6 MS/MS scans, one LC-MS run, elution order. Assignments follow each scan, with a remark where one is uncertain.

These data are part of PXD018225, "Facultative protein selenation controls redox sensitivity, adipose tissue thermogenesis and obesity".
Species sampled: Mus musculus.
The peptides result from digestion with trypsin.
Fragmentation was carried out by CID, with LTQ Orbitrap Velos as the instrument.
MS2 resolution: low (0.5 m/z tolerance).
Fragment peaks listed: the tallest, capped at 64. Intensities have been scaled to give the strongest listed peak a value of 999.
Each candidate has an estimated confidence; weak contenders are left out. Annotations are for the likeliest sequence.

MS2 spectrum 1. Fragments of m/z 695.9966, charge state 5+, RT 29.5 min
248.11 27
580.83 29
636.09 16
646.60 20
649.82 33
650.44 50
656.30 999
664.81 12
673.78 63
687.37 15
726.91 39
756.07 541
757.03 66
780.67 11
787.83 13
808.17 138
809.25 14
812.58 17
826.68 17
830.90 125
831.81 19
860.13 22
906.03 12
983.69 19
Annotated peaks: -
Leading candidate: none found

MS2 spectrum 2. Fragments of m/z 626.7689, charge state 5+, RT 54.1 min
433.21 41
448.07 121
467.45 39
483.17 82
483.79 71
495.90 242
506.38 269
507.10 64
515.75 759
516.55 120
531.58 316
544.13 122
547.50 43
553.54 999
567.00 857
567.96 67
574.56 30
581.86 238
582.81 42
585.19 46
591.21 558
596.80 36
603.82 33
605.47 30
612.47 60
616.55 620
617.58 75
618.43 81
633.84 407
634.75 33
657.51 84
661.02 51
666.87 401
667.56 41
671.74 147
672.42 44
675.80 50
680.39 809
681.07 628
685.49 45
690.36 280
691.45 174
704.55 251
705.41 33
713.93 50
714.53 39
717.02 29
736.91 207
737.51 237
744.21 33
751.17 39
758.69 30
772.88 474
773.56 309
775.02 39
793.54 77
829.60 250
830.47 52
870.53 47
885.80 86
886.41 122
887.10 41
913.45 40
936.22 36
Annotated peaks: -
Leading candidate: no confident match

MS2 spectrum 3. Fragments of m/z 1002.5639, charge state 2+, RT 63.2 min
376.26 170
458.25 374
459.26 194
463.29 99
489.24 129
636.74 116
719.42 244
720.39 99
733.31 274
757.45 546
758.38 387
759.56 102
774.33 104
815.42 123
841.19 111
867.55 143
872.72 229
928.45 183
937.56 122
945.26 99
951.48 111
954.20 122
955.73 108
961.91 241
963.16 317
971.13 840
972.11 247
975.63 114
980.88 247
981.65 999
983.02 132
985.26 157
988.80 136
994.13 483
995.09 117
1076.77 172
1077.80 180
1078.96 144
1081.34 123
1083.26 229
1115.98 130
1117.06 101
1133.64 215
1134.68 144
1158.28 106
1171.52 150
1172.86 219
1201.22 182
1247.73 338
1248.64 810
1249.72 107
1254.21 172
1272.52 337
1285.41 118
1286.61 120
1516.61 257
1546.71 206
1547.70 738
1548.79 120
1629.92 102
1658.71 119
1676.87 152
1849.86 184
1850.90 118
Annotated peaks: y1+ +K(tmt) at 376.26; y2+ +L at 489.24; y4+ +TE at 719.42; y7+ +PLF at 1076.77; y8+ +G at 1133.64; y9+ +N at 1247.73; y12+ +PSD at 1546.71; b2+ +(tmt)-VE at 458.25; b5+ +PSD at 757.45; b7+ +NG at 928.45; y4+ isotope at 720.39; y8+ isotope at 1134.68
Leading candidate: (tmt)-VEPSDNGPLFTELK(tmt)
Match confidence: more likely than not

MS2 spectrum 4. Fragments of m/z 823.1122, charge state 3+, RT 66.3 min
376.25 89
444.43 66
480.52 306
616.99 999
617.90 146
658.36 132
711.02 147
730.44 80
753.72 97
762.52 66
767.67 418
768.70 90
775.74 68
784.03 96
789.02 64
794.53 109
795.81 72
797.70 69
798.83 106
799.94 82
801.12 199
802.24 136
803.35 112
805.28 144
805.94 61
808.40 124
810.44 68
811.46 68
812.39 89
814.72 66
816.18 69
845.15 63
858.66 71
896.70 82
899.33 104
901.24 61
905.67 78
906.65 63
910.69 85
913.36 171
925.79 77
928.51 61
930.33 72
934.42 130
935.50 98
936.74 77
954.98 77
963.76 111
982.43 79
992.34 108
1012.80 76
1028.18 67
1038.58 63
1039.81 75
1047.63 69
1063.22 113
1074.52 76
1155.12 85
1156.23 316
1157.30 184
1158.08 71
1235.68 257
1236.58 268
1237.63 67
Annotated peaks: y1+ +K(tmt) at 376.25; y8+ at 1235.68; y11++ +LGT at 753.72; y14++ +ITV at 910.69; b8+ at 1074.52; b10++ +GT at 616.99; y12-H2O++ at 794.53
Leading candidate: (tmt)-DSESITVLGTDRVEQMTK(tmt)
Match confidence: about even

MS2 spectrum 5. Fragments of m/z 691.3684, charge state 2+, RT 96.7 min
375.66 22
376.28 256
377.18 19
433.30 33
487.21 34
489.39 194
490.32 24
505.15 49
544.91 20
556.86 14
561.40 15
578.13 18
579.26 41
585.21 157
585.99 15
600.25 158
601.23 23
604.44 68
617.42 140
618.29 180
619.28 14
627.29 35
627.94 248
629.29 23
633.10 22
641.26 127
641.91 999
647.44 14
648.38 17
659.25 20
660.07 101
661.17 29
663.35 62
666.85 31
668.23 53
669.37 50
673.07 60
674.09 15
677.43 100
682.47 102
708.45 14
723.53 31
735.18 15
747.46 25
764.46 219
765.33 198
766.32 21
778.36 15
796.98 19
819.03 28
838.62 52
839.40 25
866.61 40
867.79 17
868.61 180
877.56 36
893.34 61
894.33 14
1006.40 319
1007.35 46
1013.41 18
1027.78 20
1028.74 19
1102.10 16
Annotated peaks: y1+ +K(tmt) at 376.28; y2+ +L at 489.39; y3+ +Q at 617.42; y4+ +F at 764.46; y5+ +L at 877.56; b4+ at 505.15; b5+ +L at 618.29; b6+ +F at 765.33; b7+ +Q at 893.34; b8+ +L at 1006.40; y4-NH3+ at 747.46; b4-H2O+ at 487.21; b5-H2O+ at 600.25; parent-H2O++ at 682.47; y1+ isotope at 377.18; y2+ isotope at 490.32; b5-H2O+ isotope at 601.23; b5+ isotope at 619.28; b6+ isotope at 766.32; b7+ isotope at 894.33; b8+ isotope at 1007.35
Leading candidate: (ac)-MDDTLFQLK(tmt)
Match confidence: highly likely
Matched intensity: 42%

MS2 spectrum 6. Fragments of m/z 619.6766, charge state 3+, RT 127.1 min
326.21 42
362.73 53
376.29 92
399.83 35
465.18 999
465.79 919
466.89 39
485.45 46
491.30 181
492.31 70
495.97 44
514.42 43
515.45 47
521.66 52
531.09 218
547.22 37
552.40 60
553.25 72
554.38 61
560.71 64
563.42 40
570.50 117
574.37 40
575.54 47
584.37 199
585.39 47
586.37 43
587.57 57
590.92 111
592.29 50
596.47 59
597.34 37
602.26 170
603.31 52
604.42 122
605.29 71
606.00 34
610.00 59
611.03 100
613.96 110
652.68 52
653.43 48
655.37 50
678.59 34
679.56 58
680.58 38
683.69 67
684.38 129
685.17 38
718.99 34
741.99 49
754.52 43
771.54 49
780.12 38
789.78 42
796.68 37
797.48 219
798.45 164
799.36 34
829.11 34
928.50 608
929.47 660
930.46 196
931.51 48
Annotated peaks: y1+ +K(tmt) at 376.29; y2+ +D at 491.30; y3+ +I at 604.42; y5+ +PC(nem) at 929.47; y6++ +M at 531.09; b3+ +(tmt)-C(nem)IL at 684.38; b4+ +I at 797.48; b5+ +M at 928.50; y5++ or b5++ at 465.18; parent-H2O+++ at 613.96; y2+ isotope at 492.31; y5+ isotope at 930.46
Leading candidate: (tmt)-C(nem)ILIMPC(nem)IDK(tmt)
Match confidence: highly likely
Matched intensity: 48%